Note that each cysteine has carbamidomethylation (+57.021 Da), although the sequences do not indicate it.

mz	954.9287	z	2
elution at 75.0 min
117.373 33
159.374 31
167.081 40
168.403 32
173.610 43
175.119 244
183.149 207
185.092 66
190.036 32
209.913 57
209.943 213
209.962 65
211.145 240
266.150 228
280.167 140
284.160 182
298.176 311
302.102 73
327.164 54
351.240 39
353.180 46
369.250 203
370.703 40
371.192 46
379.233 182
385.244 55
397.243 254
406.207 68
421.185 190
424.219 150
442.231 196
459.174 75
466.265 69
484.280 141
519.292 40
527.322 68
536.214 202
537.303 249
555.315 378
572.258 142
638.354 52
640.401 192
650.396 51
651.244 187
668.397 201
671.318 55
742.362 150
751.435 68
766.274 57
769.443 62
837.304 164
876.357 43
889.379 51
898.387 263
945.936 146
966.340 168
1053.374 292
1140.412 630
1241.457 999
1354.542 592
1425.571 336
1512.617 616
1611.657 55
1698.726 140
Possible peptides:
1. LPSVSALTSSEADDDMDR	0.99
Monoisotopic mass: 1907.8419 Da
Precursor mass error: +0.5 ppm
Matched intensity: 85%
Bond coverage: 16 of 17
Measured neutral mass: 1907.843 Da
Labelled peaks: 167.081 is int. PS-H2O | 175.119 is y1 | 183.149 is a2 | 185.092 is int. PS | 211.145 is b2 | 266.150 is int. PSV-H2O | 280.167 is b3-H2O | 284.160 is int. PSV | 298.176 is b3 | 369.250 is a4 | 371.192 is int. PSVS | 379.233 is b4-H2O | 397.243 is b4 | 421.185 is y3 | 442.231 is int. PSVSA | 466.265 is b5-H2O | 484.280 is b5 | 527.322 is a6 | 536.214 is y4 | 537.303 is b6-H2O | 555.315 is b6 | 640.401 is a7 | 650.396 is b7-H2O | 651.244 is y5 | 668.397 is b7 | 751.435 is b8-H2O | 766.274 is y6 | 769.443 is b8 | 837.304 is y7 | 889.379 is y17-H2O++ | 898.387 is y17++ | 945.936 is precursor-H2O++ | 966.340 is y8 | 1053.374 is y9 | 1140.412 is y10 | 1241.457 is y11 | 1354.542 is y12 | 1425.571 is y13 | 1512.617 is y14 | 1611.657 is y15 | 1698.726 is y16

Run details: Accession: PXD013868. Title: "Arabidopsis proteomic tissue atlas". The sample is from Arabidopsis thaliana. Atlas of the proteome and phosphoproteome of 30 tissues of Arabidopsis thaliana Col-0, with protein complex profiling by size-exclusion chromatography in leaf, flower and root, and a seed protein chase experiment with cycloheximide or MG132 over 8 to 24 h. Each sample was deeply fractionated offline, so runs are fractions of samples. Sample conditions: strain: Columbia-0; genotype: wild type. enzyme=trypsin. Fragment spectra were generated by HCD and measured on Q Exactive HF.